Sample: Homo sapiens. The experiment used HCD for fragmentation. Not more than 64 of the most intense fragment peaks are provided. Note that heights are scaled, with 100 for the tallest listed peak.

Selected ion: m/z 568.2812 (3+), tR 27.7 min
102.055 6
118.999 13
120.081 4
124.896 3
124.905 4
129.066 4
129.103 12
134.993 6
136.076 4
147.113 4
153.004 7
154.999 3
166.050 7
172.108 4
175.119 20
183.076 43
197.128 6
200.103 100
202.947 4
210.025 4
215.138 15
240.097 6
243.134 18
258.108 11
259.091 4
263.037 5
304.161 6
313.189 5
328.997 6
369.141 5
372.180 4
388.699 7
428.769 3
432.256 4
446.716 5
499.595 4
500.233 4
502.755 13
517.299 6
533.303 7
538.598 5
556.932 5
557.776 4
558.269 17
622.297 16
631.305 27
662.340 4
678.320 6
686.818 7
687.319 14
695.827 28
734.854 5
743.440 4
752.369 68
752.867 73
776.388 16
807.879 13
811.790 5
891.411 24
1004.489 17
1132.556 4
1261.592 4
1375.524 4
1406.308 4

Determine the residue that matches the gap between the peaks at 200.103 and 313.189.
Gap 113.086: leucine or isoleucine (L/I), residue mass 113.084.

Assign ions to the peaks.
y1 +R = 175.119; y2 +E = 304.161; y3 +K = 432.256; y4 +T = 533.303; y5 +E = 662.340; y6 +N = 776.388; y6++ = 388.699; y7 +D = 891.411; y8 +L = 1004.489; y8++ = 502.755; y9 +Q = 1132.556; y10 +E = 1261.592; y10++ = 631.305; y11++ +E = 695.827; y12++ +L = 752.369; b2 +AQ = 200.103; b3 +L = 313.189; y9-H2O++ = 557.776; y9-NH3++ = 558.269; y10-H2O++ = 622.297; y11-H2O++ = 686.818; y11-NH3++ = 687.319; y13-NH3++ = 807.879; b2-NH3 = 183.076; a2 = 172.108; LE-CO internal = 215.138; EQ-H2O internal = 240.097; LE internal = 243.134; EQ internal = 258.108; EE internal = 259.091; QLEE internal = 500.233; Imm-E = 102.055; y12++ isotope = 752.867

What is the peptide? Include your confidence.
AQLEEQLDNETKER
Estimated confidence: 0.99

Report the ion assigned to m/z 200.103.
You are looking at b2 at m/z 200.103, which corresponds to the first 2 residues (AQ), charge 1+.

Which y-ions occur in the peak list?
y1, y2, y3, y4, y5, y6, y7, y8, y9, y10, y11 and y12.

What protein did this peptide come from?
Myosin-9 (MYH9, P35579), residues 1817 to 1830.

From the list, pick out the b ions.
b2 and b3.